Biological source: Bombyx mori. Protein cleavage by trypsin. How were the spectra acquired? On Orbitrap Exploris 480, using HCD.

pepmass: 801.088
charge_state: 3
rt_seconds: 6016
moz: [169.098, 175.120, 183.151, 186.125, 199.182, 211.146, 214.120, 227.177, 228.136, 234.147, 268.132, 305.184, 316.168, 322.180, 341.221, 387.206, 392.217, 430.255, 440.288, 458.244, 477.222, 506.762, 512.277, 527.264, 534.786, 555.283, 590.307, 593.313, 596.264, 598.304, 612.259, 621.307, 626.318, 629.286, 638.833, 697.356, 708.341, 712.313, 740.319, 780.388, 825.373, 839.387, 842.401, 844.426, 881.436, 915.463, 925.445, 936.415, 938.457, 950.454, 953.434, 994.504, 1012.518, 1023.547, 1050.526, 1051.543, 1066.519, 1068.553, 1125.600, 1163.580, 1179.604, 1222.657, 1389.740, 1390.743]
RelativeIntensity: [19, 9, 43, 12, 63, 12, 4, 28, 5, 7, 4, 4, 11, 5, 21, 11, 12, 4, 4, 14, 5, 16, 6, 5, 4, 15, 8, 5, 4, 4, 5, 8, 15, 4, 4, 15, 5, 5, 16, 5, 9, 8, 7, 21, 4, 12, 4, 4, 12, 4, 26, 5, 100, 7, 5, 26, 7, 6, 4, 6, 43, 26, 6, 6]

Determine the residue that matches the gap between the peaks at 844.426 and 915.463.
The peaks are 71.037 apart, matching alanine (A) with residue mass 71.037.

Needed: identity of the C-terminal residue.
K (lysine).

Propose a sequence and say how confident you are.
IINVGSHC(+57.02)GLQPLPAFAAYSASK
Estimated probability: 0.99

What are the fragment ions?
m/z 234.147: y2 +SK
m/z 305.184: y3 +A
m/z 392.217: y4 +S
m/z 555.283: y5 +Y
m/z 626.318: y6 +A
m/z 697.356: y7 +A
m/z 844.426: y8 +F
m/z 915.463: y9 +A
m/z 1012.518: y10 +P
m/z 506.762: y10++
m/z 1125.600: y11 +L
m/z 1222.657: y12 +P
m/z 227.177: b2 +II
m/z 341.221: b3 +N
m/z 440.288: b4 +V
m/z 881.436: b8
m/z 938.457: b9 +G
m/z 1051.543: b10 +L
m/z 1179.604: b11 +Q
m/z 590.307: b11++
m/z 638.833: b12++ +P
m/z 1389.740: b13 +L
m/z 994.504: y10-H2O
m/z 199.182: a2
m/z 1023.547: a10
m/z 169.098: int(PA)
m/z 183.151: int(PL-CO)
m/z 186.125: int(NV-CO)
m/z 211.146: int(PL)
m/z 214.120: int(NV)
m/z 228.136: int(IN)
m/z 316.168: int(PAF)
m/z 387.206: int(PAFA)
m/z 458.244: int(PAFAA)
m/z 621.307: int(PAFAAY)
m/z 1390.743: b13 M+1

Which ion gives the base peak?
The ion y10 accounts for m/z 1012.518: the last 10 residues (PAFAAYSASK), charge 1+.

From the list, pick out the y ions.
y2, y3, y4, y5, y6, y7, y8, y9, y10, y11 and y12.

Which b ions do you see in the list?
b2, b3, b4, b8, b9, b10, b11, b12 and b13.

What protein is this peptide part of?
Short-chain dehydrogenase/reductase (BmSDR1, D4Q9I1), residues 144 to 166.